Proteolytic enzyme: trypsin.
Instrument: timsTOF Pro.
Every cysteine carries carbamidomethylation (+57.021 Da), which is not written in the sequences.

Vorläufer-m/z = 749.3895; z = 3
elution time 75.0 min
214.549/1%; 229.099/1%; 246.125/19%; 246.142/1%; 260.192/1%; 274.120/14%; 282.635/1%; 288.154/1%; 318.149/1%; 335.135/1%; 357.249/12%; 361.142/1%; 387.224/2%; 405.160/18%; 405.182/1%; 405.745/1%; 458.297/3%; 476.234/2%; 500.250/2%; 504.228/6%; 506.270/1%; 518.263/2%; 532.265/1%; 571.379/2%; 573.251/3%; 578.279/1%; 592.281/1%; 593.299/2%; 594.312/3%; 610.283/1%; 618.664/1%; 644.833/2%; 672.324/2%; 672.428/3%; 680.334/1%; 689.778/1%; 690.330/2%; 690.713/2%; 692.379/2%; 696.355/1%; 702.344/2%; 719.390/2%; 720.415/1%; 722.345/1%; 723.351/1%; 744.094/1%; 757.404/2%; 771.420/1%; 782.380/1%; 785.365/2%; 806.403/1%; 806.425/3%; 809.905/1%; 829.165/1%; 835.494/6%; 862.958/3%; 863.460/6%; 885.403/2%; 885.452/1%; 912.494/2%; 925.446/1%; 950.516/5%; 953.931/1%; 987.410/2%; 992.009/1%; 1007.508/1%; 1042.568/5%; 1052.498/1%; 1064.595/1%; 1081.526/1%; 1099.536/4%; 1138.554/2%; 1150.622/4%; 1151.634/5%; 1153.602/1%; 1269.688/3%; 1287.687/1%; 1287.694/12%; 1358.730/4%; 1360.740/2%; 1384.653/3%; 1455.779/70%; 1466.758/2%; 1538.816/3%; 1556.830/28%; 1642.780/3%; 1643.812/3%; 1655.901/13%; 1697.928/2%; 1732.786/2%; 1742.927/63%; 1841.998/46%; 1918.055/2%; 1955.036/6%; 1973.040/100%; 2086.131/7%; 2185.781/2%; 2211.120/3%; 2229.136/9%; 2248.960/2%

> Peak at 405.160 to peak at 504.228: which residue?
The spacing comes out at 99.068. That corresponds to valine (V), residue mass 99.068.

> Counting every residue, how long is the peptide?
A total of 20 residues.

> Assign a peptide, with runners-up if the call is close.
CIMVSVTPAHSLDYTLTPLK
Reliability: very high, 99%

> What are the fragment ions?
357.249: y3 | 458.297: y4 | 571.379: y5 | 672.428: y6 | 835.494: y7 | 950.516: y8 | 1150.622: y10 | 1287.694: y11 | 1358.730: y12 | 1455.779: y13 | 1556.830: y14 | 1655.901: y15 | 1742.927: y16 | 1841.998: y17 | 1973.040: y18 | 2086.131: y19 | 274.120: b2 | 405.160: b3 | 504.228: b4 | 690.330: b6 | 592.281: b11(2+) | 1269.688: y11-H2O | 719.390: y13-H2O(2+) | 1538.816: y14-H2O | 862.958: y16-H2O(2+) | 863.460: y16-NH3(2+) | 912.494: y17-H2O(2+) | 1955.036: y18-H2O | 573.251: b5-H2O | 672.324: b6-H2O | 246.125: a2 | 476.234: a4 | 288.154: internal SVT | 318.149: internal MVS | 387.224: internal VSVT | 506.270: internal PAHSL | 1151.634: y10 isotope

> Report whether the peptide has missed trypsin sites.
None were missed.

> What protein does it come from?
Alpha-2-macroglobulin-like (LOC110507159, A0A8C7UWG2, Oncorhynchus mykiss), residues 836 to 855; number of other genes with the same peptide: 6.

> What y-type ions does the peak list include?
y3, y4, y5, y6, y7, y8, y10, y11, y12, y13, y14, y15, y16, y17, y18 and y19.

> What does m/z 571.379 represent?
The peak at m/z 571.379 comes from y5, that is, the last 5 residues (LTPLK), charge 1+.